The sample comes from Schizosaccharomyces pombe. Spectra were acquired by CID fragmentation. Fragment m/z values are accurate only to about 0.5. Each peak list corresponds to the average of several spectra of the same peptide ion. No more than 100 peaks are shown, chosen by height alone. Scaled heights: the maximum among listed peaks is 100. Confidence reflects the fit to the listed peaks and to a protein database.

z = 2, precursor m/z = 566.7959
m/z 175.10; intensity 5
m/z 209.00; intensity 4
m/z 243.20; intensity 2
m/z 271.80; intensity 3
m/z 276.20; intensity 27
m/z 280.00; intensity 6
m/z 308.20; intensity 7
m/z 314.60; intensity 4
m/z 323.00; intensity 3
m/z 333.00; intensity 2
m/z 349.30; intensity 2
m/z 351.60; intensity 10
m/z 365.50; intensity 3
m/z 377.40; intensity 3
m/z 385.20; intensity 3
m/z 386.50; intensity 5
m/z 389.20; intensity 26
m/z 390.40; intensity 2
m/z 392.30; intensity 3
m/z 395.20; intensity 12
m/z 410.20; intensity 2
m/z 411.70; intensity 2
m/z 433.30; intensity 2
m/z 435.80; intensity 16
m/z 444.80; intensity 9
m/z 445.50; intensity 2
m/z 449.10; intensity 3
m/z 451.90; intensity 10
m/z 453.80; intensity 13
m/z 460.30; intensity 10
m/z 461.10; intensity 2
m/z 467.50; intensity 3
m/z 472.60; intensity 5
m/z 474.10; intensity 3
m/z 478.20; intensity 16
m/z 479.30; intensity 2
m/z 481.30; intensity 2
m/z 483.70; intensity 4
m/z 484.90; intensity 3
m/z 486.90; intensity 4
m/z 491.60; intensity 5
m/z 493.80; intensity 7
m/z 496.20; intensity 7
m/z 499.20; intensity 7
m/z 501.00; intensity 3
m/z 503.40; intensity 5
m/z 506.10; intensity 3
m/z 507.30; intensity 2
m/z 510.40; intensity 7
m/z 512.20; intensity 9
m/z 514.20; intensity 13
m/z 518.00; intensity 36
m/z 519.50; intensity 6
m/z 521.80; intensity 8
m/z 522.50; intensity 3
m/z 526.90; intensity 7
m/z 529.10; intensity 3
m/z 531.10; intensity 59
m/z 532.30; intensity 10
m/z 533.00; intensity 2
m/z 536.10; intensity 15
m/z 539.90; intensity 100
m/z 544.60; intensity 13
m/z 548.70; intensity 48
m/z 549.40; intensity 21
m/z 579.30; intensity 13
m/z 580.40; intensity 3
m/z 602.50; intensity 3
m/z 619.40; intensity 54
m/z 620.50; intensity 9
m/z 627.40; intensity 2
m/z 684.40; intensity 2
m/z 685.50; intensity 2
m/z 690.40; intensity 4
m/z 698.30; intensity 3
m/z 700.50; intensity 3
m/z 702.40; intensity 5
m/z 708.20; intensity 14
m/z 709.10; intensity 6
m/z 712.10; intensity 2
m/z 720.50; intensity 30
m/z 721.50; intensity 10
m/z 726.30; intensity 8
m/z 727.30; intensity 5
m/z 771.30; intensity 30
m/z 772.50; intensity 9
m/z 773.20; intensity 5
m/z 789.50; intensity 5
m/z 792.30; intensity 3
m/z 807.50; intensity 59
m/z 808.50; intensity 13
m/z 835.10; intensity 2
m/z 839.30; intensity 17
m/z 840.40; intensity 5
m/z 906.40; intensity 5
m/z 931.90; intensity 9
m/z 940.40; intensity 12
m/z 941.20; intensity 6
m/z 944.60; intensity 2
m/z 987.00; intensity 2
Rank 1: EPVSTTELTR - 99%
Monoisotopic mass: 1131.5772 Da | Share of listed intensity explained: 38% | Backbone bonds with an ion: 8 of 9 | Protein: Ubiquitin carboxyl-terminal hydrolase 15 (ubp15, Q9UTT1) | Organism: Schizosaccharomyces pombe | Order not fixed by the main ion series: E1-P2
Assignments:
mz,ion
175.10,y1
276.20,y2
308.20,b3-H2O
385.20,a4
389.20,y3
390.40,y3+i
395.20,b4-H2O
453.80,y8^2
496.20,b5-H2O
514.20,b5
518.00,y4
619.40,y5
620.50,y5+i
702.40,y6-H2O
720.50,y6
721.50,y6+i
726.30,b7-H2O
789.50,y7-H2O
807.50,y7
808.50,y7+i
839.30,b8-H2O
840.40,b8-H2O+i
940.40,b9-H2O